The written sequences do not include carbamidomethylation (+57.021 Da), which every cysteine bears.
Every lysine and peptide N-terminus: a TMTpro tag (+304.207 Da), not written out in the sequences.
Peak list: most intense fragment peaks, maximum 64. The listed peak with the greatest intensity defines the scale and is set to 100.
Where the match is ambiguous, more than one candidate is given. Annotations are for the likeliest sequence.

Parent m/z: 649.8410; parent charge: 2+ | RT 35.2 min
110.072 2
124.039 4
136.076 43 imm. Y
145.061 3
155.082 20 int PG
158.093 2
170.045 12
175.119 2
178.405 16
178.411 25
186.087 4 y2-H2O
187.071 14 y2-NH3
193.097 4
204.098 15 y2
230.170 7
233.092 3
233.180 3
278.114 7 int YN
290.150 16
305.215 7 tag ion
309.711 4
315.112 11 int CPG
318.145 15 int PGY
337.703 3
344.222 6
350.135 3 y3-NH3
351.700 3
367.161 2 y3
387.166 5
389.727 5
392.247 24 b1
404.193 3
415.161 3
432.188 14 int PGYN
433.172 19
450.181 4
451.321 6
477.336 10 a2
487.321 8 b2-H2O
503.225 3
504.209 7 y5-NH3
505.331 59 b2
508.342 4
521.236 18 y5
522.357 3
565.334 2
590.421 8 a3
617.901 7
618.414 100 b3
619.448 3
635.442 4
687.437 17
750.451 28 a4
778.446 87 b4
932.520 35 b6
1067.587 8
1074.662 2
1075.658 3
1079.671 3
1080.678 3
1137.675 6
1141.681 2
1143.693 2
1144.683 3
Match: SIICPGYNA [very strong]
Molecular formula: C51[13C]7H92N12[15N]2O17S
Error: +1.0 ppm
Bonds covered: 6 of 8
Peptide ends: one end was not made by the enzyme

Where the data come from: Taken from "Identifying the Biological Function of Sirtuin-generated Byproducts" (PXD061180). The biological material was derived from Homo sapiens. Sample details: strain: HCT116; material: cell lysate; extract: soluble fraction after 48-58 °C heat gradient; multiplexed treatments: water control, O-acetyl-ADP-ribose, ADP-ribose, nicotinamide, NAD, AMP (1 mM each). Digestion enzyme: trypsin. Instrument: Orbitrap Fusion Lumos (fragmentation by HCD).